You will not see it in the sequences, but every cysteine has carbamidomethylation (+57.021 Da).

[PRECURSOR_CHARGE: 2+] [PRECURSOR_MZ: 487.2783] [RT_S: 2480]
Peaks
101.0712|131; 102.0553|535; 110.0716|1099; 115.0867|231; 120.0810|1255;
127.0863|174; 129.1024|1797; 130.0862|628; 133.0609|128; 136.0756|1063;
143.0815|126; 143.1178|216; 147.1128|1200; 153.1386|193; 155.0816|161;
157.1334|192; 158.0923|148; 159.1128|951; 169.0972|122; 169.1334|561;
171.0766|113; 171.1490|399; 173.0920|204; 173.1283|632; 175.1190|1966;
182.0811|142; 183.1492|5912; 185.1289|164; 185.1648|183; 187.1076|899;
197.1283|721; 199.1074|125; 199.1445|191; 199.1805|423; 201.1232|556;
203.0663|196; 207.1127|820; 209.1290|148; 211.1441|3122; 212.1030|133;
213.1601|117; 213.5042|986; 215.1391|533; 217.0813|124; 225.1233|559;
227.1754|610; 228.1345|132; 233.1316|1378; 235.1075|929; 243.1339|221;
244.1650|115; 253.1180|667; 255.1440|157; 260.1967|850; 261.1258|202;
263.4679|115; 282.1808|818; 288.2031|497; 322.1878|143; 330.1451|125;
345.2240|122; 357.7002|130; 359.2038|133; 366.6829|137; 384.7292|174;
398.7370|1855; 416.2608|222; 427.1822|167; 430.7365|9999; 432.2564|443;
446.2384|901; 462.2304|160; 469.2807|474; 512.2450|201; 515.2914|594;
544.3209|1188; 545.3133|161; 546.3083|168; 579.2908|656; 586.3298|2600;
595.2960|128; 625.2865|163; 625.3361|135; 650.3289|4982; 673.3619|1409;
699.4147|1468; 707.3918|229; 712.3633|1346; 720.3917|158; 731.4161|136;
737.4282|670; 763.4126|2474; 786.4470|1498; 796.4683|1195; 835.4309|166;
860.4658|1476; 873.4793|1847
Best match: IPIAM[+15.9949]SGIR, 99%
Mods: oxidation on M5
Calculated monoisotopic mass: 972.5426 Da
Precursor mass error: -0.6 ppm
Intensity explained: 53%
Cleavages seen: 8 of 8
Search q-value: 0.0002
Source protein: Stalled ribosome sensor GCN1 (Gcn1, E9PVA8)
Position in protein: 2522-2530
Order taken from the database: none
Ion assignments:
mz,ion
430.7365,y8++
183.1492,a2
650.3289,y6
211.1441,b2
586.3298,y6-CH4SO
763.4126,y7
175.1190,y1
398.7370,y8-CH4SO++
860.4658,y8
699.4147,y7-CH4SO
796.4683,y8-CH4SO
282.1808,internal-PIA
579.2908,y5
515.2914,y5-CH4SO
288.2031,y2
432.2564,y4
157.1334,internal-IA-CO
185.1289,internal-IA
158.0923,y1-NH3
345.2240,y3

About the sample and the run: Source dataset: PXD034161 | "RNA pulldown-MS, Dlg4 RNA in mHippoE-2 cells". Sampled organism(s): Mus musculus. Conditions of this sample: strain: mHippoE-2; material: hippocampal cell line lysate; extract: RNA pulldown, streptavidin-agarose, biotin elution. Peptides were generated by digestion with trypsin. The mass spectrometer used for acquisition was Q Exactive HF.